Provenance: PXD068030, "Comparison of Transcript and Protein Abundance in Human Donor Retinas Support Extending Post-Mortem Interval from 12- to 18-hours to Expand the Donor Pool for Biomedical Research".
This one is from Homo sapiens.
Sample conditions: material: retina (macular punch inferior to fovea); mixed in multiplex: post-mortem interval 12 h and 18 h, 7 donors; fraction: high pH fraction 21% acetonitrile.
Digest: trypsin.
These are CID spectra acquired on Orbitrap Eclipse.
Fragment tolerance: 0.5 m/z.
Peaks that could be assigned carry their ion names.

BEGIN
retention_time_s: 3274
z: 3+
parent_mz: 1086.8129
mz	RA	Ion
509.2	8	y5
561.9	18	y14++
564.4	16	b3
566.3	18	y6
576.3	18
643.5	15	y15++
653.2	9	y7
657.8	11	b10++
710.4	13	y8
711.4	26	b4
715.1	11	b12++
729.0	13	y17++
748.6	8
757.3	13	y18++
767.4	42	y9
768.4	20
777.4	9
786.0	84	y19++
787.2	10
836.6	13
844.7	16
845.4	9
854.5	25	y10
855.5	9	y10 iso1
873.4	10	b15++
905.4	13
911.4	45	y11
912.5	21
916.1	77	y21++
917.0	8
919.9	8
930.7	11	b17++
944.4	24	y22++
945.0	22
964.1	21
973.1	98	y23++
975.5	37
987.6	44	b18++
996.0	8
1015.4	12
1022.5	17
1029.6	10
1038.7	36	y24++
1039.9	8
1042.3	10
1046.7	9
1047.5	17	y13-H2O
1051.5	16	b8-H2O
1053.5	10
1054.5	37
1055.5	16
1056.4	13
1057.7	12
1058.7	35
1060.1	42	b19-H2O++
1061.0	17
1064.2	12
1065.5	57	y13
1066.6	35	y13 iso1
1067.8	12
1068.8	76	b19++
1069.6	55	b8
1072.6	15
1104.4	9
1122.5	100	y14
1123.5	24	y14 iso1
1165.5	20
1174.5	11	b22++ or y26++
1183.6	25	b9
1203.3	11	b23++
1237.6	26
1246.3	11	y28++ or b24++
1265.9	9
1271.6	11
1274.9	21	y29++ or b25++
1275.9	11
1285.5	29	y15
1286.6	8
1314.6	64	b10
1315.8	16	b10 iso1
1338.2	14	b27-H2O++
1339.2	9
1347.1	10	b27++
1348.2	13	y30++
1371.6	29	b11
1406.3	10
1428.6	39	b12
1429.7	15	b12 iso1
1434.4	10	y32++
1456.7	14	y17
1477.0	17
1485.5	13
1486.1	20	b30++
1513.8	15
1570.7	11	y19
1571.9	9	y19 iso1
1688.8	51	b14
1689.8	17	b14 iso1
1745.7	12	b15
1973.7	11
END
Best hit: [TMTpro]-SGN[Deamidated]FGGSR[Deamidated]NMGGPYGGGNYGPGGSGGSGGYGGR
Certainty: 99%
Mods: a TMTpro tag on the N-terminus, deamidation on N3 and citrullination on R8
Elemental formula: C129[13C]7H197N41[15N]2O49S
Calculated monoisotopic mass: 3257.4142 Da
Precursor error: +0.8 ppm
Intensity explained: 70%
Precursor neutral mass: 3257.417 Da
Order not fixed by the main ion series: G2-N3, G5-R8, P13-Y14, P21-G22, G29-Y30, G31-R33